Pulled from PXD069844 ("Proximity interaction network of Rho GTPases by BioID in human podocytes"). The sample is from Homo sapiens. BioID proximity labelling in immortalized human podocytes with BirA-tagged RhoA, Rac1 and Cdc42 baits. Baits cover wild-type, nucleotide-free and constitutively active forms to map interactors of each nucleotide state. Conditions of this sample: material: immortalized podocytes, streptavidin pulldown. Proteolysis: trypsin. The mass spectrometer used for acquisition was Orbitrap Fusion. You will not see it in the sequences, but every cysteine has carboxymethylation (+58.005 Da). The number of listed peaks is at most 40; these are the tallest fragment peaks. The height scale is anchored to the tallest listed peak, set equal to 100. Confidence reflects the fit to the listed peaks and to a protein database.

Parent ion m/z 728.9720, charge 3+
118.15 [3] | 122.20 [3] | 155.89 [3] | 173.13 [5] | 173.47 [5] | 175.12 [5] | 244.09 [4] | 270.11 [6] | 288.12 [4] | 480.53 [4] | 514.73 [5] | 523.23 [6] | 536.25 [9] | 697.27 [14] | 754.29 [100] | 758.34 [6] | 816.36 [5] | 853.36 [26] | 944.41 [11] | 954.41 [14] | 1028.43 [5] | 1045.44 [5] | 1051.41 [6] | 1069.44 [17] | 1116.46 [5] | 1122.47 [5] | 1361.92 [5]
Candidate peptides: {"AGNEKEEGETADTVGCCSLR": "confident"}
Mods: only the fixed ones
Molecular formula: C84H137N25O39S2
Calculated monoisotopic mass: 2183.8947 Da
Mass error: -0.2 ppm
Cleavages seen: 10 of 19
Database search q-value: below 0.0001
Protein match: DNA topoisomerase 1 (TOP1, P11387)
Neutral mass: 2183.894 Da
Annotation: 175.12 (y1), 270.11 (GET-H2O internal), 288.12 (GET internal), 523.23 (b10^2), 536.25 (y4), 697.27 (y5), 754.29 (y6), 758.34 (b7), 853.36 (y7), 944.41 (b9), 954.41 (y8), 1028.43 (b10-NH3), 1045.44 (b10), 1051.41 (y9-H2O), 1069.44 (y9), 1116.46 (b11), 1122.47 (y10-H2O)